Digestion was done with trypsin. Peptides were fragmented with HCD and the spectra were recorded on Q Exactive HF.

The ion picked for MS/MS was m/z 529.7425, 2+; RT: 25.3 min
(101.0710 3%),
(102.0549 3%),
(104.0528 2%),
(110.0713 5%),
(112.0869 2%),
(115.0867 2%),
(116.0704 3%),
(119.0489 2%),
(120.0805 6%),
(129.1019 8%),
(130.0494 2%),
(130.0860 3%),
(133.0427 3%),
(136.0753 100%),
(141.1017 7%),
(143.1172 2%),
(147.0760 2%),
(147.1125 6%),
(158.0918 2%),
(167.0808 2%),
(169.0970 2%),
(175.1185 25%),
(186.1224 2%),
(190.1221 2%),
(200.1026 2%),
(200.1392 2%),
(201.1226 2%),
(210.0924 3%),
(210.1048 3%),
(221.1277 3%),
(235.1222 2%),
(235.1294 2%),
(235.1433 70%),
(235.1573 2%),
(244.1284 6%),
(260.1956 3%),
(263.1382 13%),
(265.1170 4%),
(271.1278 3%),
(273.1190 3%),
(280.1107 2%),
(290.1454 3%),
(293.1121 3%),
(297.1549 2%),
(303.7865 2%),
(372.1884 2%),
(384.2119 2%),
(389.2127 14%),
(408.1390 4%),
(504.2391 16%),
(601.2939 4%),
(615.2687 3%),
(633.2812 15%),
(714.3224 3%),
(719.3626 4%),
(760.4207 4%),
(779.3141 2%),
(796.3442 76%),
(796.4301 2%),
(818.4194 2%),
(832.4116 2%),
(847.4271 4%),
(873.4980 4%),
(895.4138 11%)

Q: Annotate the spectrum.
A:
102.05  E immonium
112.09  R-NH3 immonium
136.08  Y immonium
158.09  y1-NH3
175.12  y1
235.14  a2
263.14  b2
265.12  int YE-CO
273.12  y2-NH3
290.15  y2
293.11  int YE
372.19  y3-NH3
389.21  y3
408.14  int YED
504.24  y4
615.27  y5-H2O
633.28  y5
779.31  y6-NH3
796.34  y6
895.41  y7

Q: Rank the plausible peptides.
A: {"YVYEDVDR": "very high"}

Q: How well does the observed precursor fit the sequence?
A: Computed m/z 529.7431, giving -1.1 ppm error.